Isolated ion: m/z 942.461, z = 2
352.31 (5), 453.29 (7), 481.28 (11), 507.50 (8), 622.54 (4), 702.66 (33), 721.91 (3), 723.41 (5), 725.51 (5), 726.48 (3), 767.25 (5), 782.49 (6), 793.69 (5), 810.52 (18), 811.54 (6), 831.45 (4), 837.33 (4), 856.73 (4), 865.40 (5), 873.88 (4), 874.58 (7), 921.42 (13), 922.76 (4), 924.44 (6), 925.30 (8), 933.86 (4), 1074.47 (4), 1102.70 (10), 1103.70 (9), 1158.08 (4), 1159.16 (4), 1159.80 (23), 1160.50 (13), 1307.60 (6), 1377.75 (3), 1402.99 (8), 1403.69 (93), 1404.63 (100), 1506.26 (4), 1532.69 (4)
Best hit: FGFEPFGYESTDQILK(+6) (99%)
Modifications: a heavy SILAC label on K16 | Elemental formula: C83[13C]6H124N18O27 | Theoretical neutral mass: 1882.9085 Da | Bond coverage: 8 of 15 | From protein: NAD(P)H-hydrate epimerase (NNR1, P40165) | Protein positions: 230-245 | Species: Saccharomyces cerevisiae | Residues the ladder does not order: F1-F3, P5-F6, Y8-E9, Q13-K16
Annotation: 507.50 (y4+), 622.54 (y5+), 723.41 (y6+), 810.52 (y7+), 1102.70 (y9+), 1159.80 (y10+), 1403.69 (y12+), 702.66 (y12++), 1532.69 (y13+), 767.25 (y13++), 352.31 (b3+), 481.28 (b4+), 725.51 (b6+), 782.49 (b7+), 1074.47 (b9+), 1377.75 (b12+), 793.69 (y7-NH3+), 921.42 (y8-H2O+), 453.29 (a4+), 811.54 (y7+ 13C), 1103.70 (y9+ 13C)

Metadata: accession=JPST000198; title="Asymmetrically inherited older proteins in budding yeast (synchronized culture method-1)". Organism(s): Saccharomyces cerevisiae. The study looks for older proteins that are asymmetrically kept by budding yeast mother cells during division. Cells were synchronized in G1 with alpha-factor mating pheromone, then grown through one cycle while newly made proteins were labelled with a stable isotope amino acid. Mother and daughter cells were then separated and analysed in three datasets, each split into fractions. Experimental condition: material: mother cells; treatment: alpha-factor synchronization; time: one cell cycle after G1 release; fraction: fraction 3. Enzyme: trypsin. Mass spectrometer used: LTQ Orbitrap. The fragment scans are low resolution (about ±0.5 m/z).